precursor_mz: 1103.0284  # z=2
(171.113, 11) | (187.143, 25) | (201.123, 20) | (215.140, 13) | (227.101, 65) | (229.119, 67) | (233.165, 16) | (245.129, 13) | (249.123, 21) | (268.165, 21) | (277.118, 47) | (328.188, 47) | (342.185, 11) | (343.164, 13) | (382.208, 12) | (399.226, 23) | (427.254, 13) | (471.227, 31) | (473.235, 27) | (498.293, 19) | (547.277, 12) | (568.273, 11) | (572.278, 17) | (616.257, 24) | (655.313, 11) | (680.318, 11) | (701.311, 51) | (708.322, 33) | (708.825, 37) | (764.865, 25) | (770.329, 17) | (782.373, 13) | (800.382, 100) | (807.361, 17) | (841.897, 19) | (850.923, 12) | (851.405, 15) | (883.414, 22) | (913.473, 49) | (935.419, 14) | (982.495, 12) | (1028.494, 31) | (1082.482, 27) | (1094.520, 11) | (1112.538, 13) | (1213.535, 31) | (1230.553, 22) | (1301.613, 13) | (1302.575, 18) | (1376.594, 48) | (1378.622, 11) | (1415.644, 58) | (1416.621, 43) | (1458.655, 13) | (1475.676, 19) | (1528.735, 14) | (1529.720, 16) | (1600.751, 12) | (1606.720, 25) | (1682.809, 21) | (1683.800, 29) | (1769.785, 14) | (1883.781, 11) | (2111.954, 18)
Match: PMLETEVLDSDAGGLATIFEP, very strong, 99%
Molecular formula: C97H153N21O35S
Share of listed intensity explained: 37%
Cleavages seen: 11 of 20
Order not fixed by the main ion series: P1-L3, S10-D11, A16-P21
What each peak is:
mz,ion
227.101,y2-H2O+
328.188,internal VLD
342.185,b3+
471.227,b4+
572.278,b5+
701.311,b6+
782.373,b7-H2O+
800.382,b7+
913.473,b8+
1028.494,b9+
1094.520,p-NH3++
1230.553,b11+
1301.613,b12+
1415.644,b14+
1528.735,b15+
1682.809,b17-H2O+
1683.800,b17-H2O+ isotope

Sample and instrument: Sample: Cricetulus griseus. Sample details: strain: CHO-K1 (monoclonal antibody producing); material: cells; medium: SFM-II; treatment: temperature shift to 31 °C. Digestion: trypsin. Measured on Orbitrap Eclipse (HCD).